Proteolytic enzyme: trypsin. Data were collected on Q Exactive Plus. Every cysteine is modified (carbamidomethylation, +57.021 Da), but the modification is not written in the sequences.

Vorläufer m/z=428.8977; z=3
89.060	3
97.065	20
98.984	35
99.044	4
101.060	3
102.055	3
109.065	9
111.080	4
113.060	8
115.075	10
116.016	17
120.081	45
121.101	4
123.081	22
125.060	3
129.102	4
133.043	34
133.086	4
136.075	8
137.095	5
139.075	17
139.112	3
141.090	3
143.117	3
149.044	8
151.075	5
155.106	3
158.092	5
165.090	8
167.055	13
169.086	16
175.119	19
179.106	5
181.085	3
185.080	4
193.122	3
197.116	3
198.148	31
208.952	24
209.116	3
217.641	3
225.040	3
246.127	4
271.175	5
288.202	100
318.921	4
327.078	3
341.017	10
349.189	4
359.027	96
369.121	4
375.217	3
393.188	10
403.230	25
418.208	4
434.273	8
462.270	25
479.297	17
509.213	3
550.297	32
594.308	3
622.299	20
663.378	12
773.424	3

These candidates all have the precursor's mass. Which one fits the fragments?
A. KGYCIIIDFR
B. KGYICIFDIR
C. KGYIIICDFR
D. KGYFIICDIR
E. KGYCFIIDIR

B = KGYICIFDIR.

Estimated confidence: 99%
What each peak is:
ion	m/z
y1	175.119
y2	288.202
y3	403.230
y4	550.297
y5	663.378
b3	349.189
b4	462.270
b5	622.299
y1-NH3	158.092
y2-NH3	271.175
a4	434.273
a5	594.308
immonium F	120.081
immonium C(cam)	133.043
immonium Y	136.075